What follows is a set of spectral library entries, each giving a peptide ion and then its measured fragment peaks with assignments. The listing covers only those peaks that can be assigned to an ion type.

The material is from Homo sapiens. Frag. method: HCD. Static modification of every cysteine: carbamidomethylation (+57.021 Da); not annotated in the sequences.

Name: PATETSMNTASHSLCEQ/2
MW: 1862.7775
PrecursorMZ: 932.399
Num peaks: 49
130.050 21 y1-NH3
133.043 16 immonium C(cam)
141.103 59 a2
147.077 37 y1
169.098 100 b2
213.088 14 int TE-H2O
231.099 26 int TE
252.134 25 b3-H2O
258.110 50 y2-H2O
262.087 7 int CE-CO
270.146 61 b3
276.120 20 y2
290.081 44 int CE
332.146 17 int TET
371.195 14 a4
381.178 39 b4-H2O
399.189 60 b4
418.140 16 y3-H2O
419.128 7 y3-NH3
436.151 69 y3
482.225 47 b5-H2O
500.237 30 b5
549.234 7 y4
569.258 19 b6-H2O
587.267 17 b6
605.765 7 b12-H2O²⁺
636.268 15 y5
649.281 13 b13-H2O²⁺
658.284 19 b13²⁺
700.294 16 b7-H2O
773.327 38 y6
794.839 18 b15²⁺
814.346 10 b8-H2O
832.357 16 b8
850.357 17 b16-H2O²⁺
859.360 34 b16²⁺
860.361 79 y7
915.384 29 b9-H2O
923.394 40 p-H2O²⁺
923.892 62 p-NH3²⁺
1032.445 28 y9
1146.487 37 y10
1228.526 15 b12
1315.561 7 b13
1364.559 39 y12
1428.646 24 b14
1465.620 35 y13
1594.651 12 y14
1695.689 11 y15
Chance of being right: 99%